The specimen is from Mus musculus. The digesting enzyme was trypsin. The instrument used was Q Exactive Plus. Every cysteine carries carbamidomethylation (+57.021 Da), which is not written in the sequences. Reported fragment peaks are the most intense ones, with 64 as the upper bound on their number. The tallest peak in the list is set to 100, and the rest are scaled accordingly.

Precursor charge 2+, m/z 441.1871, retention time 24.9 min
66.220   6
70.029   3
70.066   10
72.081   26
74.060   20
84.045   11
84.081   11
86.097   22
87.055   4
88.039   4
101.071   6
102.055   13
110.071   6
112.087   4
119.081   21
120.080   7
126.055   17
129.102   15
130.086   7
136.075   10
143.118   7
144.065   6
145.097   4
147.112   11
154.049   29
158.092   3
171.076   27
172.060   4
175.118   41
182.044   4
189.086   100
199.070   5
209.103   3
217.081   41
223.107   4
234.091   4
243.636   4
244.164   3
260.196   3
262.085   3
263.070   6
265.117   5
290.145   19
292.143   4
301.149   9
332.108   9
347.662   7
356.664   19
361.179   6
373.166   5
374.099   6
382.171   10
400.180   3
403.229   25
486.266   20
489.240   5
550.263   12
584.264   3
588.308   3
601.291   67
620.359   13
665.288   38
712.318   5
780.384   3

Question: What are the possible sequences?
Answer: SEDM[Oxidation]LDR (confidence 99%)

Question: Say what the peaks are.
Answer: 189.086: a2 | 601.291: y5-CH4SO | 217.081: b2 | 175.118: y1 | 665.288: y5 | 403.229: y3 | 86.097: imm L/I | 486.266: y4-CH4SO | 290.145: y2 | 102.055: imm E | 550.263: y4 | 84.045: imm E-H2O | 332.108: b3 | 199.070: b2-H2O | 112.087: imm R-NH3 | 88.039: imm D | 158.092: y1-NH3

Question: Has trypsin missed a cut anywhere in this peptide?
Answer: There are none.